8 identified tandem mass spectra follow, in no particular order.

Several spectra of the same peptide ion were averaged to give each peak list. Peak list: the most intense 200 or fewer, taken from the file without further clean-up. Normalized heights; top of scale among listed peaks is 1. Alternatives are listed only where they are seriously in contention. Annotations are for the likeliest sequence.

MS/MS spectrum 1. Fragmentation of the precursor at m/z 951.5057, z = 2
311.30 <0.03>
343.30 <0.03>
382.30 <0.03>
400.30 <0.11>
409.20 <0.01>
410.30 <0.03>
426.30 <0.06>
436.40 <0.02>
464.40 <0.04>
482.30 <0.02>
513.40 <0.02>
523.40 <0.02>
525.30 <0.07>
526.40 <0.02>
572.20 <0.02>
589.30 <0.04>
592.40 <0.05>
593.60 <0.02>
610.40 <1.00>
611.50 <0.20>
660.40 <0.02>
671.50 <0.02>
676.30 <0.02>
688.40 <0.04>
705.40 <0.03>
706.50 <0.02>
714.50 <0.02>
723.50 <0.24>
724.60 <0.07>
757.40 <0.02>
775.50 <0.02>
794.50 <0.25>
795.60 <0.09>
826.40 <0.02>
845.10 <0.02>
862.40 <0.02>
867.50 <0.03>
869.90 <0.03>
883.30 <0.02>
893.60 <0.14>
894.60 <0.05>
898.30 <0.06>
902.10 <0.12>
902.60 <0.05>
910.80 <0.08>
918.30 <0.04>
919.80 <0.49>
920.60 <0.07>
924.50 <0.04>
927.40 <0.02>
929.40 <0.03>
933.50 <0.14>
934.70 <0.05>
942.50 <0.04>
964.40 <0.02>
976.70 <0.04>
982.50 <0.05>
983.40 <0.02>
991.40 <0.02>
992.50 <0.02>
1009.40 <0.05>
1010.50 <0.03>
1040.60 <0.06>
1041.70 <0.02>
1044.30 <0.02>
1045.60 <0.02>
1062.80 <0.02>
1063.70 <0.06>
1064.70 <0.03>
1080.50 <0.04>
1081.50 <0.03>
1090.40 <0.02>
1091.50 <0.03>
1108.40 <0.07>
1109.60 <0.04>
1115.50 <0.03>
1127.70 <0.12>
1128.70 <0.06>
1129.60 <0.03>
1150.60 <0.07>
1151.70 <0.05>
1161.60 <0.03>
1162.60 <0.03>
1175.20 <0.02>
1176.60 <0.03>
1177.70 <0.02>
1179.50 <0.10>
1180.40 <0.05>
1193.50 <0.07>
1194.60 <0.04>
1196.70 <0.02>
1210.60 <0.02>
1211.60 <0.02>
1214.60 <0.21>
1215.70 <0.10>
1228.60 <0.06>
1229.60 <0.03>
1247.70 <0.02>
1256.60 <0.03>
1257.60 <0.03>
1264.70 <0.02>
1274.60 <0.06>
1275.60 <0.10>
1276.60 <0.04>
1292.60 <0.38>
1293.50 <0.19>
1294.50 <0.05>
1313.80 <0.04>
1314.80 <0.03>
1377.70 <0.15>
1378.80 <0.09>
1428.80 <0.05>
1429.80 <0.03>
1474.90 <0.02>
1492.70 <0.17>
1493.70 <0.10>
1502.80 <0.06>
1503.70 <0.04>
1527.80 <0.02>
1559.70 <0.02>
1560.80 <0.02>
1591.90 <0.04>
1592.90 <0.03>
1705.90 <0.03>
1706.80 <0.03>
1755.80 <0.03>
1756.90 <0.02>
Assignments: y3 +PVK (343.30) | y4 +G (400.30) | y5 +L (513.40) | y6 +P (610.40) | y7 +L (723.50) | y8 +A (794.50) | y9 +V (893.60) | y10 +M[+15.9949] (1040.60) | y11 +S (1127.70) | y12 +S (1214.60) | y13 +Y (1377.70) | y14 +D (1492.70) | y15 +V (1591.90) | y16 +N (1705.90) | y17++ +P (902.10) | b3 +VPN (311.30) | b4 +V (410.30) | b5 +D (525.30) | b6 +Y (688.40) | b7 +S (775.50) | b8 +S (862.40) | b9 +M[+15.9949] (1009.40) | b10 +V (1108.40) | b11 +A (1179.50) | b12 +L (1292.60) | b14 +PL (1502.80) | b15 +G (1559.70) | b17 +PV (1755.80) | y6-H2O (592.40) | y12-H2O (1196.70) | b7-H2O (757.40) | b9-H2O (991.40) | b10-H2O (1090.40) | b10-NH3 (1091.50) | b11-H2O (1161.60) | b11-NH3 (1162.60) | b12-H2O (1274.60) | b12-NH3 (1275.60) | a6 (660.40) | a10 (1080.50) | b5 isotope (526.40) | y6-H2O isotope (593.60) | y6 isotope (611.50) | y7 isotope (724.60) | y8 isotope (795.60) | y9 isotope (894.60) | b9 isotope (1010.50) | y10 isotope (1041.70) | y11 isotope (1128.70) | b11 isotope (1180.40) | y12 isotope (1215.70) | b12-NH3 isotope (1276.60) | b12 isotope (1293.50) | y13 isotope (1378.80) | y14 isotope (1493.70) | b14 isotope (1503.70) | b15 isotope (1560.80) | y15 isotope (1592.90) | y16 isotope (1706.80) | b17 isotope (1756.90)
What it could be:
#1 VPNVDYSSM[+15.9949]VALPLGPVK | near certain
Modified residues: oxidation on M9
Protein match: Lanosterol 14-alpha demethylase erg11 (erg11, Q09736)
Residues whose order the peaks leave open: P16-V17

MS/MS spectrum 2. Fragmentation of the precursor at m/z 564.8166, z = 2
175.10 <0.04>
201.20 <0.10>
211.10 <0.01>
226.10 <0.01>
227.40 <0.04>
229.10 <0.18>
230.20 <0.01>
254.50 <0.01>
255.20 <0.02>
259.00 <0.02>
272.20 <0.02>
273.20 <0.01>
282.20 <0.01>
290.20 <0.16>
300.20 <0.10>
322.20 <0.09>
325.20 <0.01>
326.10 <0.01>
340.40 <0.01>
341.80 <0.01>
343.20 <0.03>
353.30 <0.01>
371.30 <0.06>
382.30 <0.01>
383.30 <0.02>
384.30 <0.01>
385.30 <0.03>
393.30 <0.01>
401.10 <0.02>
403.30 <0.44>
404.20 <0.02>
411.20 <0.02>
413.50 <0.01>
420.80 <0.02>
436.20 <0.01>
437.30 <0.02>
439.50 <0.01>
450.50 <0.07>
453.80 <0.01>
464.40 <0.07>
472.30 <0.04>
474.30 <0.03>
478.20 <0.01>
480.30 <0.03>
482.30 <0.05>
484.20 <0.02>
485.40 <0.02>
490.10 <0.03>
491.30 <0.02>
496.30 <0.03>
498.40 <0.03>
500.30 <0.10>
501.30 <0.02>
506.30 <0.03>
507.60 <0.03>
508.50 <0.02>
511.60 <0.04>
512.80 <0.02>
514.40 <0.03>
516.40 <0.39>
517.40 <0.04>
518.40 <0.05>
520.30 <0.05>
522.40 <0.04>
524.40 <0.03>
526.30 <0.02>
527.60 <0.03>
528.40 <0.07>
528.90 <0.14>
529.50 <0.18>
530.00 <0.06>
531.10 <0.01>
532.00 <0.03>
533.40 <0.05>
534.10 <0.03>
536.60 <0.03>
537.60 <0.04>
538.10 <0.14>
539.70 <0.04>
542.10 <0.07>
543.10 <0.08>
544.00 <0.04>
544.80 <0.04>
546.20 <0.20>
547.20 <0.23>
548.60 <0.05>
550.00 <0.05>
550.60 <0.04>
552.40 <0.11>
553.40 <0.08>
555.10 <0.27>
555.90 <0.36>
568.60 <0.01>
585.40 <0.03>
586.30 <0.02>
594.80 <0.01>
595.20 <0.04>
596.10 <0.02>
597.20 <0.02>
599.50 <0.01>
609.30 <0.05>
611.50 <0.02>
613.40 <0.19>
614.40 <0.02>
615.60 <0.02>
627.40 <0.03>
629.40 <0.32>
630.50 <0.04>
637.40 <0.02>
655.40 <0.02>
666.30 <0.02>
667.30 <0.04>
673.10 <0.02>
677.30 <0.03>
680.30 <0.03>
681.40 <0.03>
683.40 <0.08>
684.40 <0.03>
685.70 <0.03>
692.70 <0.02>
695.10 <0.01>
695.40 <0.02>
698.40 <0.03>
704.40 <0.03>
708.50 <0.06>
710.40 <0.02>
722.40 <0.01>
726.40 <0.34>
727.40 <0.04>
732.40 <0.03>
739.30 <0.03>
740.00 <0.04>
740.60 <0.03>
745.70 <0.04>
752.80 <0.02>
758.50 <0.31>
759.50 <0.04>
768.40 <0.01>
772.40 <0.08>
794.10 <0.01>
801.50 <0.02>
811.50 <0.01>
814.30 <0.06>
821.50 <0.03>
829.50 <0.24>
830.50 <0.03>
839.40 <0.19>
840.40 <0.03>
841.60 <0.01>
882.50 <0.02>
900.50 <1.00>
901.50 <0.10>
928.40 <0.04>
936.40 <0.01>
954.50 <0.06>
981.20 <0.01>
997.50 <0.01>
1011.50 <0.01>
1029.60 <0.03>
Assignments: y1 +R (175.10) | y2 +D (290.20) | y3 +I (403.30) | y4 +L (516.40) | y5 +L (629.40) | y6 +E (758.50) | y7 +A (829.50) | y8 +A (900.50) | y9 +E (1029.60) | b2 +VE (229.10) | b3 +A (300.20) | b5 +AE (500.30) | b6 +L (613.40) | b7 +L (726.40) | b8 +I (839.40) | b9 +D (954.50) | y3-H2O (385.30) | y8-H2O (882.50) | b5-H2O (482.30) | b7-H2O (708.50) | b8-H2O (821.50) | a2 (201.20) | a4 (343.20) | prec-H2O++ (555.90) | y3 isotope (404.20) | b5 isotope (501.30) | y4 isotope (517.40) | b6 isotope (614.40) | y5 isotope (630.50) | b7 isotope (727.40) | y6 isotope (759.50) | y7 isotope (830.50) | b8 isotope (840.40) | y8 isotope (901.50)
What it could be:
#1 VEAAELLIDR | near certain
Modified residues: none
Protein match: Protein transport protein sec23-1 (sec231, O74873)
Residues whose order the peaks leave open: none

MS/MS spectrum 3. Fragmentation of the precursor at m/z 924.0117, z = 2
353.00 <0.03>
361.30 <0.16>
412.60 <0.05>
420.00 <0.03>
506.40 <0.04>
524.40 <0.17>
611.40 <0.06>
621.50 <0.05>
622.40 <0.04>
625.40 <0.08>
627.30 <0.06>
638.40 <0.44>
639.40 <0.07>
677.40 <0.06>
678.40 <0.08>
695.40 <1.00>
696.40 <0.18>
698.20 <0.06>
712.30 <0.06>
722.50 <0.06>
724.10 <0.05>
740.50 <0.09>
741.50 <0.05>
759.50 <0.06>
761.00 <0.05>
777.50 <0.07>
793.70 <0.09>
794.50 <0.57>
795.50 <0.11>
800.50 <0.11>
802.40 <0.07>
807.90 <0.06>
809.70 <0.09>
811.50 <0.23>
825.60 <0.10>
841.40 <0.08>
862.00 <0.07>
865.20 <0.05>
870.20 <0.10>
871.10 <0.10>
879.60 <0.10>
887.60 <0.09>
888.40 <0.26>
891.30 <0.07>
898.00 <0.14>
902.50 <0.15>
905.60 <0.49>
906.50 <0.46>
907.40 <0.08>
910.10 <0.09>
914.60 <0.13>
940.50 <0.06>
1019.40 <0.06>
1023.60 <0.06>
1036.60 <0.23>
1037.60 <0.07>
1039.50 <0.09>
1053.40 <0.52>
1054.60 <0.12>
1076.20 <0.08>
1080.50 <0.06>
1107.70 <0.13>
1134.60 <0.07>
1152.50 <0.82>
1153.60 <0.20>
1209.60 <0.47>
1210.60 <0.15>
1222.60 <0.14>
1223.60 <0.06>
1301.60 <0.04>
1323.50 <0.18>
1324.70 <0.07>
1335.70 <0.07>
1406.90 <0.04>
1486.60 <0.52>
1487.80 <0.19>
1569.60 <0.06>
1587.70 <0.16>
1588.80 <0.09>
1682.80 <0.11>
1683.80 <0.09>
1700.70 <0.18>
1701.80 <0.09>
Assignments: y3 +TIK (361.30) | y4 +Y (524.40) | y5 +N (638.40) | y6 +G (695.40) | y7 +V (794.50) | y9 +LE (1036.60) | y10 +A (1107.70) | y11 +D (1222.60) | y12 +L (1335.70) | y13 +A (1406.90) | b6 (625.40) | b7 +D (740.50) | b8 +A (811.50) | b10 +LE (1053.40) | b11 +V (1152.50) | b12 +G (1209.60) | b13 +N (1323.50) | b14 +Y (1486.60) | b15 +T (1587.70) | b16 +I (1700.70) | y4-H2O (506.40) | y6-H2O (677.40) | y6-NH3 (678.40) | y7-NH3 (777.50) | y9-NH3 (1019.40) | b7-H2O (722.50) | b11-H2O (1134.60) | b16-H2O (1682.80) | a7 (712.30) | y5 isotope (639.40) | y6 isotope (696.40) | b7 isotope (741.50) | y7 isotope (795.50) | y9 isotope (1037.60) | b10 isotope (1054.60) | b11 isotope (1153.60) | b12 isotope (1210.60) | y11 isotope (1223.60) | b13 isotope (1324.70) | b15 isotope (1588.80) | b16-H2O isotope (1683.80) | b16 isotope (1701.80)
What it could be:
#1 VLVEALDALEVGNYTIK | near certain
Modified residues: none
Protein match: Histidine--tRNA ligase, mitochondrial (hts1, O43011)
Residues whose order the peaks leave open: V1-E4, L9-E10

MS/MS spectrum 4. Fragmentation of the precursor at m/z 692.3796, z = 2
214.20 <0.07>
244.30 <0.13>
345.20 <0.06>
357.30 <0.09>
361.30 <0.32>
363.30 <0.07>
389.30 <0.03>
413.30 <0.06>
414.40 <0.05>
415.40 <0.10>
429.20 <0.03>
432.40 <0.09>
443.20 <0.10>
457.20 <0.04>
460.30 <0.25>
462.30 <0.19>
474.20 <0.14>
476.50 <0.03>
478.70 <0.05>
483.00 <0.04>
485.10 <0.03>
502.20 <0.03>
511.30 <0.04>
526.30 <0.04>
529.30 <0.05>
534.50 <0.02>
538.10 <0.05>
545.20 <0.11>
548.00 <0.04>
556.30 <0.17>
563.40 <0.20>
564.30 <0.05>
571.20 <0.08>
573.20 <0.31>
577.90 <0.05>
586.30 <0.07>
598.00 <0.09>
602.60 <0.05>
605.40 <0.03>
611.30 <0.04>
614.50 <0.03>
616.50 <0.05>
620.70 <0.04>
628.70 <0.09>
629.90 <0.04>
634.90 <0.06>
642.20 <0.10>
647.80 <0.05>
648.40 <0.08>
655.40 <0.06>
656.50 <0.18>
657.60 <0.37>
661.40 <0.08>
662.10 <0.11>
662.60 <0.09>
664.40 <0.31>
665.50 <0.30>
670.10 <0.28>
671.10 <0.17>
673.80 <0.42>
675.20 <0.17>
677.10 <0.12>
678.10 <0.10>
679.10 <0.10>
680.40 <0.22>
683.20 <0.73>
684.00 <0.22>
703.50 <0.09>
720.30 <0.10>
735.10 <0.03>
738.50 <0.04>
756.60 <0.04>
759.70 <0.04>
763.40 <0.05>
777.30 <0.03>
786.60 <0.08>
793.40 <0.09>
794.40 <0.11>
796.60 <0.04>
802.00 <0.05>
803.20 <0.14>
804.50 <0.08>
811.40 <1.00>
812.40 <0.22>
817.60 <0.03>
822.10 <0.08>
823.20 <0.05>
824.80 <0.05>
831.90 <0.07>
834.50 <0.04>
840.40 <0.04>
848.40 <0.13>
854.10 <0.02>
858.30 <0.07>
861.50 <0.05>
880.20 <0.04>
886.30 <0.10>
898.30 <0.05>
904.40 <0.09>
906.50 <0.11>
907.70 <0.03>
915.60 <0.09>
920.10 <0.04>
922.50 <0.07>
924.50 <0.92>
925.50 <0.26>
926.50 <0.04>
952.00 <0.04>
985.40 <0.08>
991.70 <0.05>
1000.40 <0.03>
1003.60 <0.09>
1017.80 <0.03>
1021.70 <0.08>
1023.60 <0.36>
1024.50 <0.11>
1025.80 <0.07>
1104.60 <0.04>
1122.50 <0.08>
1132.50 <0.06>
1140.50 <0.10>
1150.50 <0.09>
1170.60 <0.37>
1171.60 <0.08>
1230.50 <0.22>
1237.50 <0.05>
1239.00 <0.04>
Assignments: y3 +ESK (363.30) | y4 +V (462.30) | y5 +T (563.40) | y6 +T (664.40) | y7 +F (811.40) | y8 +I (924.50) | y9 +V (1023.60) | y10 +F (1170.60) | b2 +VN (214.20) | b3 +F (361.30) | b4 +V (460.30) | b5 +I (573.20) | b6 +F (720.30) | b8 +TT (922.50) | b9 +V (1021.70) | b10 +E (1150.50) | y3-H2O (345.20) | y7-H2O (793.40) | y7-NH3 (794.40) | y8-H2O (906.50) | b4-NH3 (443.20) | b5-NH3 (556.30) | b6-NH3 (703.50) | b7-NH3 (804.50) | b9-H2O (1003.60) | prec-H2O++ (683.20) | y5 isotope (564.30) | y7 isotope (812.40) | y8 isotope (925.50) | y9 isotope (1024.50) | y10 isotope (1171.60)
What it could be:
#1 VNFVIFTTVESK | near certain
Modified residues: none
Protein match: Pre-mRNA-splicing factor cwf11 (cwf11, O94508)
Residues whose order the peaks leave open: V1-N2, S11-K12

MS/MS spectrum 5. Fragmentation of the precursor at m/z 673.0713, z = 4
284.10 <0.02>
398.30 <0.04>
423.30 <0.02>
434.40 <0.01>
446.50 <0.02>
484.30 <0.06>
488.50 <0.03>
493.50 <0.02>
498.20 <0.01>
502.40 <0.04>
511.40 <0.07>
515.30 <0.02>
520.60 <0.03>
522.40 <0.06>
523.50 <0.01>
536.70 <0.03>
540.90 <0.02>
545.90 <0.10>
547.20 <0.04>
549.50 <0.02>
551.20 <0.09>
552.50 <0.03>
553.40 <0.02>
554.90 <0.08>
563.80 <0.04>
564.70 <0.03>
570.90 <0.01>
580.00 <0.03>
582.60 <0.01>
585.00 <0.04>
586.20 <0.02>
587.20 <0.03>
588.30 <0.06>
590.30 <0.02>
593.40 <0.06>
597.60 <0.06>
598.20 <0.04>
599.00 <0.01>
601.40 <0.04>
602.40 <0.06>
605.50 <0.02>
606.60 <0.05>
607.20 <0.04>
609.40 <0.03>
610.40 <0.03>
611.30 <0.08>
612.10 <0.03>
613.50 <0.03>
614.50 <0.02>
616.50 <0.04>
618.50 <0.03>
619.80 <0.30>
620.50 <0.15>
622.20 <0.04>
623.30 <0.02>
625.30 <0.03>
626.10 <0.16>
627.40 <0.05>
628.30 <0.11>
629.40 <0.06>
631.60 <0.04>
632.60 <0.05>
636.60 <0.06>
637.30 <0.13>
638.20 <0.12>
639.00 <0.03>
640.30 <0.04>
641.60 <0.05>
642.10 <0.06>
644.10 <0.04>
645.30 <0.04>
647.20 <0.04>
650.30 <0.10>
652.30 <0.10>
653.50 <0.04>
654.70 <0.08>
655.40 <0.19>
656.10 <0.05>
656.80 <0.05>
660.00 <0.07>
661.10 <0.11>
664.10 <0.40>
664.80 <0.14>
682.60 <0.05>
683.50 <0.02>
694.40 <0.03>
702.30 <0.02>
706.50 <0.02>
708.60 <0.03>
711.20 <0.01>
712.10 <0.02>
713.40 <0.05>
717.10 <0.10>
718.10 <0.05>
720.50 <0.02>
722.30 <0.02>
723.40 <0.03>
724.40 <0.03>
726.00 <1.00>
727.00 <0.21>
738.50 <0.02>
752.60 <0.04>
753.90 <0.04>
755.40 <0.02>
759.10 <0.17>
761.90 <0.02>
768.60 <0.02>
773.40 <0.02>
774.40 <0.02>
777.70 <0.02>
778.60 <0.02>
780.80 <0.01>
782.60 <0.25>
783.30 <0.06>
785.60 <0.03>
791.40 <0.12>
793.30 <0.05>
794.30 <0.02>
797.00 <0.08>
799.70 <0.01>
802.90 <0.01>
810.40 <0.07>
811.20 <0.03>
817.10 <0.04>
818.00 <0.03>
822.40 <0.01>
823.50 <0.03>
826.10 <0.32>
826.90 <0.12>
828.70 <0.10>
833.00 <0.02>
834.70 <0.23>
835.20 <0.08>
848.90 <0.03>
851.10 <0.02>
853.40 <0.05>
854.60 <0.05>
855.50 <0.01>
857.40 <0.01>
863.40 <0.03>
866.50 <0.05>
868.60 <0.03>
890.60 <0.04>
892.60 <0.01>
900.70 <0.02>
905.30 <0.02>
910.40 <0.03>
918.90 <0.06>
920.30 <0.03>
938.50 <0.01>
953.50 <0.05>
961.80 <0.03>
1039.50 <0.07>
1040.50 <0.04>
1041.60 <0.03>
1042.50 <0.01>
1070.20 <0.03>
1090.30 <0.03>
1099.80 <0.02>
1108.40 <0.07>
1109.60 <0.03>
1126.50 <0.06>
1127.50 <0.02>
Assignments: y3 +HNK (398.30) | y5 +EI (640.30) | y8 +GQQ (953.50) | y9++ +H (545.90) | y10++ +C[+57.0215] (626.10) | y12++ +SL (726.00) | y13++ +I (782.60) | y14++ +S (826.10) | y14+++ (551.20) | y22+++ (834.70) | b6 (609.40) | b8 +DE (853.40) | b10 +GE (1039.50) | b11 +S (1126.50) | b12++ +I (619.80) | b13++ +S (664.10) | b10 isotope (1040.50) | b11 isotope (1127.50)
What it could be:
#1 STLIHGDEGESISLC[+57.0215]HGQQEIHNK | near certain
Modified residues: carbamidomethylation on C15
Protein match: Putative G3BP-like protein (nxt3, O94260)
Residues whose order the peaks leave open: S1-T2, L3-G6, D7-E8, G9-E10, G17-Q19, E20-I21, H22-K24

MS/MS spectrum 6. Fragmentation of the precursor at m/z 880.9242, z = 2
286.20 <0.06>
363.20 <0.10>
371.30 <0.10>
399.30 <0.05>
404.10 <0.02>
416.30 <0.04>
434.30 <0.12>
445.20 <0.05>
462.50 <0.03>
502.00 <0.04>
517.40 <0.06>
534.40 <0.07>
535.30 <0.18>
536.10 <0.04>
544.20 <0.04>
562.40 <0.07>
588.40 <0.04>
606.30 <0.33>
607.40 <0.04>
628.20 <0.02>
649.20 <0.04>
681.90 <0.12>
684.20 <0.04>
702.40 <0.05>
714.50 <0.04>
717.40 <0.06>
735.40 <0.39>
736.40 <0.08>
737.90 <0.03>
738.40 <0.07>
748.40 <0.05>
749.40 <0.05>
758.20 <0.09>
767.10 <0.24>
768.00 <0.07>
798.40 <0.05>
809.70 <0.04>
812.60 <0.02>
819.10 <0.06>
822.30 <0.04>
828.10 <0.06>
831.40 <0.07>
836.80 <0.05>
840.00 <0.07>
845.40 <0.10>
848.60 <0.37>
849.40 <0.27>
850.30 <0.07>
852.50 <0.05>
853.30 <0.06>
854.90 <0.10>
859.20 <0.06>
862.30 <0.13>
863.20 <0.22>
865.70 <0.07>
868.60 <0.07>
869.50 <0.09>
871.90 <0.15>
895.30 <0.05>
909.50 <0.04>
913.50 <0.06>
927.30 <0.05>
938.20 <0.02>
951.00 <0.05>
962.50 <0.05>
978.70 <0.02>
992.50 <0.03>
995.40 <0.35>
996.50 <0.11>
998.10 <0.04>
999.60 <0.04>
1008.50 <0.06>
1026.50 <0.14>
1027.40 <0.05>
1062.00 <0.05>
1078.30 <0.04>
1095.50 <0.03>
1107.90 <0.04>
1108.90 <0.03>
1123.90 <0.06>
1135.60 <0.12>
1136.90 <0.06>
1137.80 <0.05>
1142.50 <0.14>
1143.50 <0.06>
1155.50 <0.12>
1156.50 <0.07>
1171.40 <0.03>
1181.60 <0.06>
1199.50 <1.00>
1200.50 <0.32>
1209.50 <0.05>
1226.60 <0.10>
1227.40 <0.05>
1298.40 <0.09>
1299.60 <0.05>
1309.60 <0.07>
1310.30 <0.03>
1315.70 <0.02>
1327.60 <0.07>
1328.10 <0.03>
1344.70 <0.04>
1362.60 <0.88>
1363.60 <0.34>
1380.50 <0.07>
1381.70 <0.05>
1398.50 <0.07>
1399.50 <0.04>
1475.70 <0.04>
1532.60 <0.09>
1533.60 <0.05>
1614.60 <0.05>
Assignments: y3 +SEK (363.20) | y4 +A (434.30) | y5 +T (535.30) | y6 +A (606.30) | y7 +E (735.40) | y8 +L (848.60) | y9 +F (995.40) | y10 +M[+15.9949] (1142.50) | y11 +G (1199.50) | y12 +Y (1362.60) | y12++ (681.90) | y13 +L (1475.70) | y14 +G (1532.60) | y14++ (767.10) | b3 +VEG (286.20) | b4 +L (399.30) | b5 +Y (562.40) | b8 +GM[+15.9949]F (913.50) | b9 +L (1026.50) | b10 +E (1155.50) | b11 +A (1226.60) | b12 +T (1327.60) | y6-H2O (588.40) | y7-H2O (717.40) | y11-H2O (1181.60) | y12-H2O (1344.70) | b5-H2O (544.20) | b7-H2O (748.40) | b9-H2O (1008.50) | b12-H2O (1309.60) | a4 (371.30) | prec-H2O++ (871.90) | y6 isotope (607.40) | y7 isotope (736.40) | y9 isotope (996.50) | b9 isotope (1027.40) | y10 isotope (1143.50) | b10 isotope (1156.50) | y11 isotope (1200.50) | b11 isotope (1227.40) | y12 isotope (1363.60) | y14 isotope (1533.60)
What it could be:
#1 VEGLYGM[+15.9949]FLEATASEK | near certain
Modified residues: oxidation on M7
Protein match: TPR repeat protein oca3 (oca3, O60110)
Residues whose order the peaks leave open: V1-E2, S14-K16

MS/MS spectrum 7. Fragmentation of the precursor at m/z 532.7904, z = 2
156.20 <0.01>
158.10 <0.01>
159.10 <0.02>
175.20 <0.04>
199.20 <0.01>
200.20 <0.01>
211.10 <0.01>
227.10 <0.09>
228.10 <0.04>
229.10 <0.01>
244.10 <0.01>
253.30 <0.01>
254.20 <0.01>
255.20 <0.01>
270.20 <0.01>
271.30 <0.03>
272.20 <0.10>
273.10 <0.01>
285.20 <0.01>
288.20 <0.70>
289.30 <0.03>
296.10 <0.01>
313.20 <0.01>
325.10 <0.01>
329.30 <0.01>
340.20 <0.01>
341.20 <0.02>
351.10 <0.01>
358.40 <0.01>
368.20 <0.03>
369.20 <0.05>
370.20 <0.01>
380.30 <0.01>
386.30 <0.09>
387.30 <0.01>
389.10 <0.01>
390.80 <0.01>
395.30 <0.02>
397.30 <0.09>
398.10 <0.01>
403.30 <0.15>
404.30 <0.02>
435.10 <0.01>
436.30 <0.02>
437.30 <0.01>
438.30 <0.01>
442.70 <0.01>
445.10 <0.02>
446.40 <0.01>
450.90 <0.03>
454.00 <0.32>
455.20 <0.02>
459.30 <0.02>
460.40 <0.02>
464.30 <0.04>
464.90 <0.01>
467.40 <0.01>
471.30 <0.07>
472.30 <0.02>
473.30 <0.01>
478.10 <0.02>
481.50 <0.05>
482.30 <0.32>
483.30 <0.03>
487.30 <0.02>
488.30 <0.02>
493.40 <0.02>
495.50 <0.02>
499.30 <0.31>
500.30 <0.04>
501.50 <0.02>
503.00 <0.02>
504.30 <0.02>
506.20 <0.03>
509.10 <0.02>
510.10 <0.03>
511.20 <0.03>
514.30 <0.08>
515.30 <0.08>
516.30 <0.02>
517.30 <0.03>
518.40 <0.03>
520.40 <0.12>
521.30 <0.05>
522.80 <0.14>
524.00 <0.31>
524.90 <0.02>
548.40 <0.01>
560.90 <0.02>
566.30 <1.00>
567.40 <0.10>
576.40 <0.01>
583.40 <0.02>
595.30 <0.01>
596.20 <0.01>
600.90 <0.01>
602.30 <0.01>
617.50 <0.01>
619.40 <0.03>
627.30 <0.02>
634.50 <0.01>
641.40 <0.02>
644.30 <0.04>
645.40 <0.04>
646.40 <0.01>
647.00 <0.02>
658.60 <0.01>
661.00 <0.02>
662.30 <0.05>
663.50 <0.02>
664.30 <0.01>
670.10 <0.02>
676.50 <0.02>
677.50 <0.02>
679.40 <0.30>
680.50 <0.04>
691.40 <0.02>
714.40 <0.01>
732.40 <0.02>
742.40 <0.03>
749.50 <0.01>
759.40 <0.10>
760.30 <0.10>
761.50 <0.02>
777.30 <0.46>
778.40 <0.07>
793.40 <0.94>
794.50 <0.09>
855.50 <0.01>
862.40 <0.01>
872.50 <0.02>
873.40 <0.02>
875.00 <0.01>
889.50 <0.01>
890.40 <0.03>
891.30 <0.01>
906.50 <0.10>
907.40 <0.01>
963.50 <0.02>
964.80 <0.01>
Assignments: y1 +R (175.20) | y2 +I (288.20) | y3 +D (403.30) | y4 +Y (566.30) | y5 +I (679.40) | y6 +N (793.40) | y6++ (397.30) | y7 +L (906.50) | y7++ (454.00) | b3 +TGL (272.20) | b4 +N (386.30) | b5 +I (499.30) | b7 +YD (777.30) | b8 +I (890.40) | b4-H2O (368.20) | b4-NH3 (369.20) | b6-H2O (644.30) | b6-NH3 (645.40) | b7-H2O (759.40) | b8-NH3 (873.40) | a5 (471.30) | y8++ or b5-NH3 (482.30) | prec-H2O++ (524.00) | b4-NH3 isotope (370.20) | b4 isotope (387.30) | y3 isotope (404.30) | b5 isotope (500.30) | y4 isotope (567.40) | b6-NH3 isotope (646.40) | y5 isotope (680.50) | b7 isotope (778.40) | y6 isotope (794.50) | b8 isotope (891.30) | y7 isotope (907.40)
What it could be:
#1 TGLNIYDIR | near certain
Modified residues: none
Protein match: Carboxypeptidase Y (cpy1, O13849)
Residues whose order the peaks leave open: T1-G2

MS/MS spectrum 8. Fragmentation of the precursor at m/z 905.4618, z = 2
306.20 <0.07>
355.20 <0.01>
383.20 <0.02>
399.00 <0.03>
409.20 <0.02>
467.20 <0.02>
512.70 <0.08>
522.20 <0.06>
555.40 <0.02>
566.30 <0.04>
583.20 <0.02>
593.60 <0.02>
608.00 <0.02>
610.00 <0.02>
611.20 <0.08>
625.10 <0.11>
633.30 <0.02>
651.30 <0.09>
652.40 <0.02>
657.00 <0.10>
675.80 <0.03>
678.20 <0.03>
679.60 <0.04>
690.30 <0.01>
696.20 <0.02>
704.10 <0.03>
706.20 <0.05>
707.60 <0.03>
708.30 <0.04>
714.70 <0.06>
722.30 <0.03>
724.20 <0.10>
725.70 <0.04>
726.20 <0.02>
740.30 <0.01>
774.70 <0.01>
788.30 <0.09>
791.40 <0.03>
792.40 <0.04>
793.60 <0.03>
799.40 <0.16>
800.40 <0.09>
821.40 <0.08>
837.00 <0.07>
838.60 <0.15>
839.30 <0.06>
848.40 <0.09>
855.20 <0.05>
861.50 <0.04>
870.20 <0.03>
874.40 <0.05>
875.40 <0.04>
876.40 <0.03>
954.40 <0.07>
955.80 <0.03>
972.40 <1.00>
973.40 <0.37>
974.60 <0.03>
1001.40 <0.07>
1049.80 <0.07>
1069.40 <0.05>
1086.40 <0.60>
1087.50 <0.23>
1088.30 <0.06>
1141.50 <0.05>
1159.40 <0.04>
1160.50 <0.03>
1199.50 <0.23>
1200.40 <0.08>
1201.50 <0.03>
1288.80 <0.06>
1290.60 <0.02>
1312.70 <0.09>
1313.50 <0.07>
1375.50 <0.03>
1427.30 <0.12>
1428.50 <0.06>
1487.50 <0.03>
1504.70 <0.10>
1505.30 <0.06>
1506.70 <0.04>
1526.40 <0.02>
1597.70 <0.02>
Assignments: y2 +MR (306.20) | y4 +SE (522.20) | y5 +E (651.30) | y6 +H (788.30) | y8 +PS (972.40) | y9 +N (1086.40) | y10 +L (1199.50) | y11 +L (1312.70) | y11++ (657.00) | y14++ +AVD (799.40) | b4 (383.20) | b6 +DL (611.20) | b7 +L (724.20) | b8 +N (838.60) | b12 (1288.80) | b13 +S (1375.50) | b14 +E (1504.70) | y8-H2O (954.40) | y9-NH3 (1069.40) | b8-NH3 (821.40) | b11-H2O (1141.50) | y5 isotope (652.40) | y8 isotope (973.40) | y9 isotope (1087.50) | y10 isotope (1200.40) | y11 isotope (1313.50)
What it could be:
#1 VLAVDLLNPSHESEMR | near certain
Modified residues: none
Protein match: Small ribosomal subunit protein eS27 (rps27, O74330)
Residues whose order the peaks leave open: V1-L2, A3-V4, P9-S10, M15-R16

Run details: This one is from Schizosaccharomyces pombe. The fragments were produced by CID. Low-resolution MS/MS; allow 0.5 m/z on fragment masses.